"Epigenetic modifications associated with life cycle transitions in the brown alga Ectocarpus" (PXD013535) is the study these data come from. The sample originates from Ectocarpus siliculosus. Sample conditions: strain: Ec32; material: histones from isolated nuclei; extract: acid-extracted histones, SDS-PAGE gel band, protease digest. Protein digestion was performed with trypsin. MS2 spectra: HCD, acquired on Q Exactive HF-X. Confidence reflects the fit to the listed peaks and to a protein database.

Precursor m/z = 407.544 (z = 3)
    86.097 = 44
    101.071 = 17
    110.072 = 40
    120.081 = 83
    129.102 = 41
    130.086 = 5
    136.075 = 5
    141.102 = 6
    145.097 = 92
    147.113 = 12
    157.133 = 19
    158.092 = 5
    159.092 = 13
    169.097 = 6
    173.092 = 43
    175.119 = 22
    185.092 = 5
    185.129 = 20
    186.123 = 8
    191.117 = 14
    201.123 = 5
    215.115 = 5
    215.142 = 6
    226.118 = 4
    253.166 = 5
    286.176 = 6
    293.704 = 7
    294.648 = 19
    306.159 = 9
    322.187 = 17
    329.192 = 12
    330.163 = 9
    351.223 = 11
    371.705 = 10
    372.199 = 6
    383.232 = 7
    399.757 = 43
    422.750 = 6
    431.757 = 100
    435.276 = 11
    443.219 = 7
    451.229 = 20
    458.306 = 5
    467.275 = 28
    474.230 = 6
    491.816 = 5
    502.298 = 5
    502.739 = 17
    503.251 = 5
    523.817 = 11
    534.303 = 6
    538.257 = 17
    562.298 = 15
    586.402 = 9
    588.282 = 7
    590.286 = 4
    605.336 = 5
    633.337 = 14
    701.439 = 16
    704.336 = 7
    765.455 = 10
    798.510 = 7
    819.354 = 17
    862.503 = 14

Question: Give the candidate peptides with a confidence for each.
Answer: LRYEAHEFR, probability 99%

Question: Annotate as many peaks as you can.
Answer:
imm. L/I	86.10
imm. H	110.07
imm. F	120.08
imm. Y	136.08
y1-NH3	158.09
y1	175.12
y3++	226.12
b2-NH3	253.17
y4++	294.65
y2	322.19
y5++	330.16
y3	451.23
a4	534.30
b4	562.30
y4	588.28
a5	605.34
b5	633.34

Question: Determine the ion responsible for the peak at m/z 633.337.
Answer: For m/z 633.337, the assignment is b5: the first 5 residues (LRYEA), charge 1+.